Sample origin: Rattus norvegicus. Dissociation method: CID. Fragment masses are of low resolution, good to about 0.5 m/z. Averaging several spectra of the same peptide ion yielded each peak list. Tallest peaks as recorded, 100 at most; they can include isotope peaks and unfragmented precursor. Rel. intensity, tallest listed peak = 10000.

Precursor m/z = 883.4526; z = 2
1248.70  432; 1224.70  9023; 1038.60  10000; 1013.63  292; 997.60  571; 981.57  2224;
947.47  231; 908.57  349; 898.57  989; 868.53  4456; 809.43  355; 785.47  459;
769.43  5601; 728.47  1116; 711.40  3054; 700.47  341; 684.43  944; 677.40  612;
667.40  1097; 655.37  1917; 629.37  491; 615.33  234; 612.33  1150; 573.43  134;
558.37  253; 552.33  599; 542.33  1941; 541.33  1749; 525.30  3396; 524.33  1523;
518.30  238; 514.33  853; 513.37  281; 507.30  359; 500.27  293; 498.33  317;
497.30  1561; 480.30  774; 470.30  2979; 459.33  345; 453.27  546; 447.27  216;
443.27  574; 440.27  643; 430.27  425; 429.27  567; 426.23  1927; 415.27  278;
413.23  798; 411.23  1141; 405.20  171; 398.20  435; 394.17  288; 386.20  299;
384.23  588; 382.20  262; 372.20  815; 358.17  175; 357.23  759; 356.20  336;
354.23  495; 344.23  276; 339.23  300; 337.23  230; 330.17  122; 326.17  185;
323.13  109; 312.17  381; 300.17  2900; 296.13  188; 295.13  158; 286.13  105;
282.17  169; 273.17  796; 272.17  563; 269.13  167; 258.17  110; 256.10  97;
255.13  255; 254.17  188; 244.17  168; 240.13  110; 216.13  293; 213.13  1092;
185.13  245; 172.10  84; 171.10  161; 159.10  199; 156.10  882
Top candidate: VGNTGLWGLVNNAGISGH (high, 99%)
Mods: none | Source protein: Retinol dehydrogenase 16 (Rdh16, P50170) | Residues: 101-118 | Protein's organism: Rattus norvegicus
Fragment matches:
y1 156.10
imm. W 159.10
y2 213.13
b3-NH3 254.17
y3 300.17
a4 344.23
b4-H2O 354.23
b4 372.20
b5-H2O 411.23
y4 413.23
b5 429.27
y5-NH3 453.27
y5 470.30
a6 514.33
b6-H2O 524.33
b6-NH3 525.30
y6 541.33
b6 542.33
y7 655.37
a7 700.47
b7-NH3 711.40
b7 728.47
y8 769.43
b8 785.47
y9 868.53
b9 898.57
y10 981.57
b10 997.60
y11 1038.60
y12 1224.70